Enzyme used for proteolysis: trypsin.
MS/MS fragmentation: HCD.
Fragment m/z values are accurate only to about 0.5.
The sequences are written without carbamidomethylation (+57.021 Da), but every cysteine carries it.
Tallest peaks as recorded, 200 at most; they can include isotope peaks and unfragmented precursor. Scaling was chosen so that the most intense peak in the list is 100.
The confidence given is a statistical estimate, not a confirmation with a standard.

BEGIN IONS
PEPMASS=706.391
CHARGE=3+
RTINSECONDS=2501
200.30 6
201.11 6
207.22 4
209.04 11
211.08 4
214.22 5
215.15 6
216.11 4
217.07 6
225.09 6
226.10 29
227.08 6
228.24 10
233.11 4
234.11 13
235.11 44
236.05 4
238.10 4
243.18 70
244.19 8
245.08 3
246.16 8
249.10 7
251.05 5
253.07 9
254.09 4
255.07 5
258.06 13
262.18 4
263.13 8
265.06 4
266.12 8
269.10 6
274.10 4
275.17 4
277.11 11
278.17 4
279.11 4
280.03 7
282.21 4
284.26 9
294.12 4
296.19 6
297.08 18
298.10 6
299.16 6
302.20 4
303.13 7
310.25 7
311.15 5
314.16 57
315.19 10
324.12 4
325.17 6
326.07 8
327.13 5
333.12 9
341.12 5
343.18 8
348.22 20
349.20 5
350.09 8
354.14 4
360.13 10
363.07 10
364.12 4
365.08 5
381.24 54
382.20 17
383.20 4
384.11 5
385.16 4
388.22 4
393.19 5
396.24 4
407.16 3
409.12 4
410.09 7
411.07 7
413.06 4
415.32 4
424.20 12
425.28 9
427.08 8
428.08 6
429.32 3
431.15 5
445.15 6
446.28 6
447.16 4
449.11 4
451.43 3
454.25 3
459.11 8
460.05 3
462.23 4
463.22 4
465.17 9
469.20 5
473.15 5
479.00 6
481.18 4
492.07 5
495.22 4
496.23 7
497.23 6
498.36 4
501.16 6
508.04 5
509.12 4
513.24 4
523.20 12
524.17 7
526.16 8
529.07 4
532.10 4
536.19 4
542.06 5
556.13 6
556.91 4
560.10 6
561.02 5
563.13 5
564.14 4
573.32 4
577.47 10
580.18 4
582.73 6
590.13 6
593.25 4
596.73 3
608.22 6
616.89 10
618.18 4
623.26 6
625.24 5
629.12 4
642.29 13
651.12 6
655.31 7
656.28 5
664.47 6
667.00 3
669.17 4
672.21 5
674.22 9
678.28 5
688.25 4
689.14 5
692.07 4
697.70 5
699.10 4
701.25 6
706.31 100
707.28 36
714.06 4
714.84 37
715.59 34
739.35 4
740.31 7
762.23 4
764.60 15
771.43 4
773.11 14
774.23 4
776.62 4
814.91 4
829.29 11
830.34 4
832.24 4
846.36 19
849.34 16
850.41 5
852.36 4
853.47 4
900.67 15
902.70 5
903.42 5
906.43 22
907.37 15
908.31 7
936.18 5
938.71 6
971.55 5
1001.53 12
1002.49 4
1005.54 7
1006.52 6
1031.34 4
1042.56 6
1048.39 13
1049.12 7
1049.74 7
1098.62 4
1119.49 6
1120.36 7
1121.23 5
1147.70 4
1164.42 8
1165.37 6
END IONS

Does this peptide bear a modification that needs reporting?
No.

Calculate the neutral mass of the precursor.
By the relation M = (m/z − 1.00728) × 3, M is 2116.151 Da.

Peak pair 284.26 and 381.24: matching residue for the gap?
The distance between the peaks is 96.98, which fits the residue mass of proline (P), 97.05.

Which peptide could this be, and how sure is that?
NQALYVPVLNVGPAGKDPHK 0.99

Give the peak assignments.
a2 = 215.15, b2-H2O = 225.09, b2-NH3 = 226.10, b2 = 243.18, y2 = 284.26, b3 = 314.16, y3 = 381.24, y3 M+1 = 382.20, y4 = 496.23, y12++ = 616.89, y14++ = 714.84, y15++ = 764.60, y8 = 849.34, y8 M+1 = 850.41, y9 = 906.43, y9 M+1 = 907.37, y10 = 1005.54, y11 = 1119.49

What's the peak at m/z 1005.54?
m/z 1005.54 corresponds to y10, i.e. the last 10 residues (VGPAGKDPHK), charge 1+.

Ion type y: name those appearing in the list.
y2, y3, y4, y8, y9, y10, y11, y12, y14 and y15.